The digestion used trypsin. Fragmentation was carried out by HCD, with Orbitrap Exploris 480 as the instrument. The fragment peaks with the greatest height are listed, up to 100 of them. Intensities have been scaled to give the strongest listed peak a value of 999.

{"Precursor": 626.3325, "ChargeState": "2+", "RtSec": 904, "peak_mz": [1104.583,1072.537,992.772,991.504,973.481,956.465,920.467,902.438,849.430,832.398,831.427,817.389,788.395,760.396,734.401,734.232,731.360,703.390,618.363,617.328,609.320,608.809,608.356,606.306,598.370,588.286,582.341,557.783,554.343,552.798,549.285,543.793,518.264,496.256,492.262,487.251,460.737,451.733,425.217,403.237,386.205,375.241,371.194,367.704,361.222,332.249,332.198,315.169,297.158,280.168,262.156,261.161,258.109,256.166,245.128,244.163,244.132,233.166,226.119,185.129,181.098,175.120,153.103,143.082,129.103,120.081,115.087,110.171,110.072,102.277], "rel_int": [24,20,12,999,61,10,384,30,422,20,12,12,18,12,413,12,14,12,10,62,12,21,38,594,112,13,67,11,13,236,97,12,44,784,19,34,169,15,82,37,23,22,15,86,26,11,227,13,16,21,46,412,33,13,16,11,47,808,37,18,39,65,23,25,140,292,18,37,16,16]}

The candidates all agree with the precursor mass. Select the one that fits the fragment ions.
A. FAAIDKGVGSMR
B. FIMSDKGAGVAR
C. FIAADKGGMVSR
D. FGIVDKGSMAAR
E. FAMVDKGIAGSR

Answer: C

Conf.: 0.99
Assignments:
115.09,internal-AA-CO
120.08,immonium F
143.08,internal-AA
175.12,y1
185.13,internal-IA
233.17,a2
244.13,internal-DK
245.13,y2-NH3
256.17,internal-IAA
258.11,internal-AAD
261.16,b2
262.16,y2
315.17,b6-NH3^2
332.20,b3
361.22,y3
367.70,y7^2
371.19,internal-IAAD
375.24,a4
386.21,internal-AADK
403.24,b4
425.22,y8^2
451.73,y9-H2O^2
460.74,y9^2
487.25,b10-NH3^2
492.26,y4
496.26,y10^2
518.26,b5
543.79,y11-H2O^2
549.29,y5
552.80,y11^2
606.31,y6
617.33,precursor-H2O^2
734.40,y7
760.40,b8
832.40,y8-NH3
849.43,y8
920.47,y9
973.48,b10-NH3
991.50,y10
1104.58,y11